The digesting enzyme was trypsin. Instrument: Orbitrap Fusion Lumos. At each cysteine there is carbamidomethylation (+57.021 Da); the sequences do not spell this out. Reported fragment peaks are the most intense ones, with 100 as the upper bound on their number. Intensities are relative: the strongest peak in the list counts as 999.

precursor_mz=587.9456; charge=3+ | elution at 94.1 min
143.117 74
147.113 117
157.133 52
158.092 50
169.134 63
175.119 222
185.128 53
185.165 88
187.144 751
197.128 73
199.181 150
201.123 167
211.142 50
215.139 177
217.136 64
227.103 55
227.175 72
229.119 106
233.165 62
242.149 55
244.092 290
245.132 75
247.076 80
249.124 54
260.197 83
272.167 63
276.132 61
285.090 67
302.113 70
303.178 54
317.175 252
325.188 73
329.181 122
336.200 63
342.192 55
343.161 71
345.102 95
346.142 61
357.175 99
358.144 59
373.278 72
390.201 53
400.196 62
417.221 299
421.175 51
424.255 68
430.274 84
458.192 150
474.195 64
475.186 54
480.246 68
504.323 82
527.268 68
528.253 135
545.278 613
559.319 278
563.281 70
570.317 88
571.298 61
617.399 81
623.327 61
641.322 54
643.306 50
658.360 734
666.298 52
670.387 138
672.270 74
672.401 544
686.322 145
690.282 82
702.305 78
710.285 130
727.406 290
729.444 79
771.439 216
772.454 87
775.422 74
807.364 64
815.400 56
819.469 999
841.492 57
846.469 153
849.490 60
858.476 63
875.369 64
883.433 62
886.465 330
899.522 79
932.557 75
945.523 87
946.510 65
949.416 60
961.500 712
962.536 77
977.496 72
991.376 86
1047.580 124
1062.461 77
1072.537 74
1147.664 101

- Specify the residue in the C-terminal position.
  R = arginine.

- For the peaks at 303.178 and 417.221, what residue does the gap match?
  They sit 114.043 apart, and that matches asparagine (N) (residue mass 114.043).

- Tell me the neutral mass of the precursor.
  In daltons, 1760.815, from (m/z − 1.00728) × 3.

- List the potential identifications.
  MDGTVDAWDILQNQR
ID confidence: firm

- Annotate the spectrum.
  158.092 (y1-NH3); 175.119 (y1); 247.076 (b2); 303.178 (y2); 400.196 (y3-NH3); 417.221 (y3); 527.268 (y4-H2O); 528.253 (y4-NH3); 545.278 (y4); 658.360 (y5); 672.270 (b7-H2O); 690.282 (b7); 771.439 (y6); 886.465 (y7); 991.376 (b9); 1072.537 (y8)

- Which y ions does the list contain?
  y1, y2, y3, y4, y5, y6, y7 and y8.

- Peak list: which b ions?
  b2, b7 and b9.

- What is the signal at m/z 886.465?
  The signal at m/z 886.465 corresponds to y7, namely the last 7 residues (DILQNQR), charge 1+.

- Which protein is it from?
  Dynein intermediate chain 3, ciliary (g.16401, A0A1B6H019, Cuerna arida), residues 429 to 443 (not unique: other genes encoding it, 1).